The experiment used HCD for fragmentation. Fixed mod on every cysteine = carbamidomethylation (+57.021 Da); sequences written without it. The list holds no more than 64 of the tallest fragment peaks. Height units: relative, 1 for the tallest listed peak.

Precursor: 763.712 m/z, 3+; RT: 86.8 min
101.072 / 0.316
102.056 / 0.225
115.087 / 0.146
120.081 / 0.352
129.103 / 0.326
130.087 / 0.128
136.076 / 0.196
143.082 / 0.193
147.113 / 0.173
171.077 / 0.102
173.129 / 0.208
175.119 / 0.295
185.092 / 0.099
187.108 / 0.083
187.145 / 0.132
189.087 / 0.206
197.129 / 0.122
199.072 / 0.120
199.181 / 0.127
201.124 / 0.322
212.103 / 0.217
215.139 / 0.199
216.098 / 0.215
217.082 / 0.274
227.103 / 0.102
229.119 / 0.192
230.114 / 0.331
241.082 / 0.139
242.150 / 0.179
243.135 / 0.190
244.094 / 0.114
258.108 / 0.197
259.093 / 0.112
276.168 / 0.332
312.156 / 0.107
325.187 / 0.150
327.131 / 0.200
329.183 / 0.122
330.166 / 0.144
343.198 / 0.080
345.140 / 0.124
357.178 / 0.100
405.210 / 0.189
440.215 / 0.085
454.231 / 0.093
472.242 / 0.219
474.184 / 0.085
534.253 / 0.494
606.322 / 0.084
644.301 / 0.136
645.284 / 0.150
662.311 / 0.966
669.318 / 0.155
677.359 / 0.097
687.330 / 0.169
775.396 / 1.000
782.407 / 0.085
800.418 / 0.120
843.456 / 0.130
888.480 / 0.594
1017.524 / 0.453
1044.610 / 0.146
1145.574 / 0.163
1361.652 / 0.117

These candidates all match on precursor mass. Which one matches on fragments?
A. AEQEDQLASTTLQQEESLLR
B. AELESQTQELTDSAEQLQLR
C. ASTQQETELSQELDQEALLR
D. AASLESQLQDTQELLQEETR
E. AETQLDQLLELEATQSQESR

It is D, AASLESQLQDTQELLQEETR.

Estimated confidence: 99%
Marked peaks: 175.119 -> y1 | 276.168 -> y2 | 405.210 -> y3 | 534.253 -> y4 | 662.311 -> y5 | 775.396 -> y6 | 888.480 -> y7 | 1017.524 -> y8 | 1145.574 -> y9 | 1361.652 -> y11 | 143.082 -> b2 | 230.114 -> b3 | 343.198 -> b4 | 472.242 -> b5 | 687.330 -> b7 | 800.418 -> b8 | 644.301 -> y5-18 | 645.284 -> y5-17 | 212.103 -> b3-18 | 325.187 -> b4-18 | 454.231 -> b5-18 | 669.318 -> b7-18 | 782.407 -> b8-18 | 115.087 -> a2 | 173.129 -> SL-28 internal | 189.087 -> ES-28 internal | 199.072 -> ES-18 internal | 201.124 -> SL internal | 215.139 -> LE-28 internal | 216.098 -> SQ internal | 217.082 -> ES internal | 241.082 -> EE-18 internal | 242.150 -> QL internal | 243.135 -> LE internal | 244.094 -> QD internal | 258.108 -> QE internal | 259.093 -> EE internal | 312.156 -> SLE-18 internal | 327.131 -> ESQ-18 internal | 329.183 -> SQL internal | 330.166 -> SLE internal | 345.140 -> ESQ internal | 357.178 -> LQD internal | 474.184 -> DTQE internal | 101.072 -> immonium Q | 102.056 -> immonium E